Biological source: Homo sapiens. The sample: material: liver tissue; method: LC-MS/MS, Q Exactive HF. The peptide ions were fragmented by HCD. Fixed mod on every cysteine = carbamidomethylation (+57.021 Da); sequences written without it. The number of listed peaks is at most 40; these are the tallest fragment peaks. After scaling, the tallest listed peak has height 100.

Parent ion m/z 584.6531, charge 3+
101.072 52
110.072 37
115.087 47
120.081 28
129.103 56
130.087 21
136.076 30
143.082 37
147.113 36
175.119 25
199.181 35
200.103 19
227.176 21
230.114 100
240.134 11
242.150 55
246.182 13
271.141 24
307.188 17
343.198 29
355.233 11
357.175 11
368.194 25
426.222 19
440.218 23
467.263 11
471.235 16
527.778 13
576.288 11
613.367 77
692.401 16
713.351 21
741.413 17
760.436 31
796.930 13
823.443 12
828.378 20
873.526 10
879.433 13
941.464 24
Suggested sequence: AAQVDKEHLFPAAQVK, probability 0.90
Formula: C79H126N22O23; Error: +0.5 ppm; Explained intensity: 60%; Bonds covered: 7 of 15; Species: Homo sapiens; Residues the ladder does not order: V4-H8, P11-Q14
Interpreted peaks:
| m/z | ion |
|---|---|
| 101.072 | imm. Q |
| 110.072 | imm. H |
| 115.087 | a2 |
| 120.081 | imm. F |
| 129.103 | y1-H2O |
| 130.087 | y1-NH3 |
| 143.082 | b2 |
| 147.113 | y1 |
| 200.103 | int(AQ) |
| 240.134 | int(PAA) |
| 246.182 | y2 |
| 271.141 | b3 |
| 307.188 | y6^2 |
| 343.198 | int(VDK) |
| 368.194 | int(PAAQ) |
| 440.218 | b8^2 |
| 467.263 | int(PAAQV) |
| 613.367 | y6 |
| 741.413 | y13^2 |
| 760.436 | y7 |
| 796.930 | y14-NH3^2 |
| 873.526 | y8 |
| 879.433 | b8 |